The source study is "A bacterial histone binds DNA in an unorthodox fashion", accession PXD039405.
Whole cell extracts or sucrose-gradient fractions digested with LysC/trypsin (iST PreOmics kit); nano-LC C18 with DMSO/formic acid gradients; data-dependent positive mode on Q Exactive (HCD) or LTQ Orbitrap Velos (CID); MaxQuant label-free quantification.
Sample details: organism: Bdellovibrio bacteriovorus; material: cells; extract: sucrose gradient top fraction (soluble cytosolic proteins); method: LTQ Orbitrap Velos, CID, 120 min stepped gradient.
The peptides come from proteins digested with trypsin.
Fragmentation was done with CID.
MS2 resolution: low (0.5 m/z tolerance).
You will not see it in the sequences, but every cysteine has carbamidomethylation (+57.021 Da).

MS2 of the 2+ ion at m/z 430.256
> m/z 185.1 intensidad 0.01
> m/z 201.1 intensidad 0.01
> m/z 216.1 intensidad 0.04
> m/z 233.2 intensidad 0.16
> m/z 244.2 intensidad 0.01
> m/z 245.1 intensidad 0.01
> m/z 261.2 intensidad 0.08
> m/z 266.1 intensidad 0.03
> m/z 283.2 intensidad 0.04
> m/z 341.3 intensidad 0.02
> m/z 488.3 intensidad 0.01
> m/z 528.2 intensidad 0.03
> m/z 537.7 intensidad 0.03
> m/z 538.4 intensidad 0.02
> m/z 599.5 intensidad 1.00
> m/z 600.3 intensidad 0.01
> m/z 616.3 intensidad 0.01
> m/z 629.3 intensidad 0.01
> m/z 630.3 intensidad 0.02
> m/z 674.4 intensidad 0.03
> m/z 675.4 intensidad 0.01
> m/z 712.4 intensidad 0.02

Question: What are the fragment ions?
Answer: 244.2 y_2, 528.2 y_5, 599.5 y_6, 712.4 y_7, 261.2 b_2, 616.3 b_6, 233.2 a_2, 600.3 y_6 iso1

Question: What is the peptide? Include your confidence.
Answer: FIAGNIPK - firm

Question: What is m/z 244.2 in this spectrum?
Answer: The peak at m/z 244.2 belongs to y_2, i.e. the last 2 residues (PK), charge 1+.